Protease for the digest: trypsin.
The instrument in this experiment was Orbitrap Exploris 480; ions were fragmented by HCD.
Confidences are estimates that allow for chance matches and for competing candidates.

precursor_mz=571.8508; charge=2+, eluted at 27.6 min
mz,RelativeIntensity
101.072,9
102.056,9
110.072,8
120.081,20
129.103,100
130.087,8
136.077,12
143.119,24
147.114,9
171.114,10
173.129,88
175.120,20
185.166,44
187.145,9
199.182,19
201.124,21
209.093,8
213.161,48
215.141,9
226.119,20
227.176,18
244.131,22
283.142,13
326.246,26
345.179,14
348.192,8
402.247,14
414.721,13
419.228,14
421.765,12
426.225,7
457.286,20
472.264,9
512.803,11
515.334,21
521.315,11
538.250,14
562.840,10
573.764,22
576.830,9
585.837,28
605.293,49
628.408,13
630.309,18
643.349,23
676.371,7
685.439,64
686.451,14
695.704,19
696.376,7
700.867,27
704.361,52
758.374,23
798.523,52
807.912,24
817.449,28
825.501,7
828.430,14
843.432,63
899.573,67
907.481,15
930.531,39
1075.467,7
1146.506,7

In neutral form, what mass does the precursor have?
Multiplying (m/z − 1.00728) by 2 gives a neutral mass of 1141.687 Da.

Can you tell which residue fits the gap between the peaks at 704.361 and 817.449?
Gap of 113.088 observed, consistent with residue mass 113.084 for leucine or isoleucine (L/I).

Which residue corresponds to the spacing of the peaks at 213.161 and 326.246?
Peak-to-peak difference 113.085; matches leucine or isoleucine (L/I), residue mass 113.084.

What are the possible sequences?
LVLLVGEAGSGK
Estimated probability: 90%

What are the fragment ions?
| m/z | ion |
|---|---|
| 102.056 | imm. E |
| 129.103 | y1-H2O |
| 130.087 | y1-NH3 |
| 147.114 | y1 |
| 185.166 | a2 |
| 213.161 | b2 |
| 326.246 | b3 |
| 348.192 | y4 |
| 419.228 | y5 |
| 562.840 | prec-H2O²⁺ |
| 605.293 | y7 |
| 704.361 | y8 |
| 817.449 | y9 |
| 930.531 | y10 |

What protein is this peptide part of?
BREX-3 system P-loop-containing protein BrxF (C3Y92_05960, A0A4P6HLK3, Solidesulfovibrio carbinolicus), residues 23 to 34.

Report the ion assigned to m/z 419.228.
Identity of m/z 419.228: y5 - the last 5 residues (AGSGK), charge 1+.

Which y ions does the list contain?
y1, y4, y5, y7, y8, y9 and y10.